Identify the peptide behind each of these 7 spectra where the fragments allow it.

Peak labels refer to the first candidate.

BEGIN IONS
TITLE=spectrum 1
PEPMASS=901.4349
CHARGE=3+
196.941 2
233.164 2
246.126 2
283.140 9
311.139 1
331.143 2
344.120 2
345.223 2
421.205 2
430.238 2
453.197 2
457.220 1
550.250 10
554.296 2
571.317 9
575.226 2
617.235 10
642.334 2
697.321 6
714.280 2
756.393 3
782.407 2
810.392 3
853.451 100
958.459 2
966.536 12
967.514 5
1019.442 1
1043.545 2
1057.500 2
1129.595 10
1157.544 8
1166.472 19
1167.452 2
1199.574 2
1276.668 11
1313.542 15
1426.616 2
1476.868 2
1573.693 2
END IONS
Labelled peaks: 246.13: a(2), 283.14: internal PGQ, 311.14: internal FY, 331.14: b(3), 344.12: internal GN[+0.9840]GN, 345.22: y(3), 421.21: internal PPPE, 453.20: internal PPEE, 550.25: internal PPPEE, 554.30: y(5)-NH3, 571.32: y(5), 617.24: b(6), 697.32: internal PPPEEF, 714.28: b(7), 756.39: y(7), 810.39: y(22)(3+), 853.45: y(8), 966.54: y(9), 1043.55: y(18)(2+), 1129.60: y(10), 1166.47: b(11), 1276.67: y(11), 1313.54: b(12), 1426.62: b(13), 1573.69: b(14)
Peptide call: C[+57.0215]LGN[+0.9840]GNPPPEEFLFYLPGQPEGIR
Certainty: 75%
Could also be: C[+57.0215]LGNGN[+0.9840]PPPEEFLFYLPGQPEGIR, probability 20%
The site of the modification is ambiguous.
Protein's organism: Homo sapiens

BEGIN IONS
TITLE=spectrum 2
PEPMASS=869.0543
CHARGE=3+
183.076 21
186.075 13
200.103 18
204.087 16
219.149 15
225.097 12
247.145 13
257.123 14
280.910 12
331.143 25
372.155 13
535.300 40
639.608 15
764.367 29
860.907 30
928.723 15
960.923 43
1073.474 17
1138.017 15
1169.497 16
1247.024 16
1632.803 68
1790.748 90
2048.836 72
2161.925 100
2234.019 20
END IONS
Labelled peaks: 219.15: internal VF-CO, 247.15: internal VF, 331.14: b(3), 535.30: y(5), 764.37: y(7), 1138.02: y(21)(2+), 1790.75: y(17), 2048.84: y(19), 2161.93: y(20)
Peptide call: LGC[+57.0215]LLEEGLC[+57.0215]GASEAC[+57.0215]VNDGVFGR with a sodium ion in place of a proton (+21.982 Da); the site is not settled
Certainty: 40%
Could also be: another sequence or form, probability 60%

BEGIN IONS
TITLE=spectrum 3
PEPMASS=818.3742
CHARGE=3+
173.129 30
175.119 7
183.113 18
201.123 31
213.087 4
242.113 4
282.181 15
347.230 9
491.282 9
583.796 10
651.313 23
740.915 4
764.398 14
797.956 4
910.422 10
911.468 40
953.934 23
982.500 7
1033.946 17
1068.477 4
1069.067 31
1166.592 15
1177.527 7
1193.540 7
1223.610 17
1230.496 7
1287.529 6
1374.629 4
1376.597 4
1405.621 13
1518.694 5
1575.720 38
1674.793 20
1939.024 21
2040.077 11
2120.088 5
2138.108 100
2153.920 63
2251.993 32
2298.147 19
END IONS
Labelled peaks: 173.13: a(2), 183.11: b(2)-H2O, 201.12: b(2), 242.11: internal GPS, 282.18: b(3)-H2O, 347.23: y(3), 491.28: y(5), 583.80: y(11)(2+), 651.31: y(6), 764.40: y(7), 910.42: y(18)(2+), 911.47: y(8), 953.93: y(19)(2+), 982.50: y(9), 1033.95: y(20)(2+), 1068.48: y(21)-H2O(2+), 1166.59: y(11), 1177.53: y(23)(2+), 1223.61: y(12), 1230.50: b(12), 1287.53: b(13), 1374.63: y(13), 2153.92: y(21)
Peptide call: VTVSC[+57.0215]SGGMSLEGPSAFLC[+57.0215]GSSLK, carrying a sodium ion in place of a proton (+21.982 Da) at an undetermined site
Certainty: 90%
Could also be: none close
Protein's organism: Homo sapiens

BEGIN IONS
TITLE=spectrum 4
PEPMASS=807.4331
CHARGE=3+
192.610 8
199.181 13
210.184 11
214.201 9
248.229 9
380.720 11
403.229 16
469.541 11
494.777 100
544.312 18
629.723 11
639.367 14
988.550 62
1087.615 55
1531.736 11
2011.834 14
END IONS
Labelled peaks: 494.78: y(9)(2+), 544.31: y(10)(2+), 639.37: b(6)-H2O, 988.55: y(9), 1087.62: y(10)
Peptide call: TLLTDLMPGVEYVVTVTAERGR
Certainty: 25%
Could also be: another sequence or form, probability 75%

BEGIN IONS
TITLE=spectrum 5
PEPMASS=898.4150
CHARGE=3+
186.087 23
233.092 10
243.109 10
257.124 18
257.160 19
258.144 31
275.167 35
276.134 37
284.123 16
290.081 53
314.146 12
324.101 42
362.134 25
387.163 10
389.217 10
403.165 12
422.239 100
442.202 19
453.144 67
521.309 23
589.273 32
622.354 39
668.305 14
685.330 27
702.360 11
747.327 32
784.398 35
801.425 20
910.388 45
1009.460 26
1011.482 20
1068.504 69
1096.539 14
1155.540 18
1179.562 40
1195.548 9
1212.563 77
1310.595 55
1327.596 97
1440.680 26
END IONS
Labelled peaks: 186.09: b(2), 243.11: internal NQ, 257.12: internal QQ, 257.16: y(2)-H2O, 258.14: y(2)-NH3, 275.17: y(2), 276.13: internal QF, 290.08: internal C[+57.0215]E, 314.15: b(3), 324.10: internal YC[+57.0215], 389.22: internal QFL, 403.17: internal C[+57.0215]EI, 422.24: y(3), 442.20: b(4), 453.14: internal YC[+57.0215]E, 521.31: y(4), 589.27: b(5), 622.35: y(5), 685.33: b(6)-NH3, 702.36: b(6), 784.40: b(7)-NH3, 801.43: b(7), 1011.48: y(8), 1068.50: y(9), 1155.54: y(10), 1195.55: y(11)-NH3, 1212.56: y(11), 1327.60: y(12), 1440.68: y(13)
Peptide call: ANQQFLVYC[+57.0215]EIDGSGNGW[+31.9898]TVFQK
Certainty: 85%
Could also be: another sequence or form, probability 15%
Mods: carbamidomethylation on C9 and dioxidation on W18 | Mass error: +0.2 ppm | Protein's organism: Homo sapiens

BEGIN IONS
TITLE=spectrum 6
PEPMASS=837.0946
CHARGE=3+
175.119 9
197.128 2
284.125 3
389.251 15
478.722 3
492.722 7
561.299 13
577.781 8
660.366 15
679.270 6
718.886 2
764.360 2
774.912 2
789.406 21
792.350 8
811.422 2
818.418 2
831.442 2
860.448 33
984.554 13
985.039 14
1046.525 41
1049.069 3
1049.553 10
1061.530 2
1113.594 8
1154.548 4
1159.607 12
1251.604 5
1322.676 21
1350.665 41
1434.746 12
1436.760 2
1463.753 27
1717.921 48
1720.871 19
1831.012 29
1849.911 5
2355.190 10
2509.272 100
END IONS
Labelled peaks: -
Peptide call: no reliable match

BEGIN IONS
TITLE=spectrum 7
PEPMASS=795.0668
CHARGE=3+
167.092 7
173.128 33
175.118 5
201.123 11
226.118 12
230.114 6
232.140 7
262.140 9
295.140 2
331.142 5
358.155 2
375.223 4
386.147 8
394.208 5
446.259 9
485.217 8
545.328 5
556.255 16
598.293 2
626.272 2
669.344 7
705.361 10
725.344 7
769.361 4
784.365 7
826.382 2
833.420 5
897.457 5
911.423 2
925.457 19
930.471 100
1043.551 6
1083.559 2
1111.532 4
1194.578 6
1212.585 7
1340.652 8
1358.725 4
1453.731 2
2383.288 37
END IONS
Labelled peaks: 173.13: a(2), 201.12: b(2), 226.12: internal PQ, 230.11: internal TQ, 262.14: y(2), 331.14: internal C[+57.0215]VA, 375.22: y(3), 386.15: internal PQC[+57.0215], 446.26: y(4), 485.22: internal PQC[+57.0215]V, 545.33: y(5), 556.26: internal PQC[+57.0215]VA, 705.36: y(6), 769.36: b(6), 826.38: b(7), 833.42: y(7), 897.46: a(8), 911.42: b(15)-NH3(2+), 925.46: b(8), 930.47: y(8), 1043.55: y(9), 1111.53: b(9), 1194.58: b(10)-H2O, 1212.59: b(10), 1340.65: b(11), 1453.73: b(12)
Peptide call: SITC[+57.0215]IH[+57.0215]GVWTQLPQC[+57.0215]VAIDK
Certainty: 65%
Could also be: another sequence or form, probability 35%

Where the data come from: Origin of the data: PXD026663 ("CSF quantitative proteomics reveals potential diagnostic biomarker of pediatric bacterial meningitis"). Derived from Homo sapiens. For digestion, trypsin was used. These spectra were measured on Q Exactive. These are deconvoluted peaks, so an ion of higher charge, the precursor included, can appear at its 1+ m/z.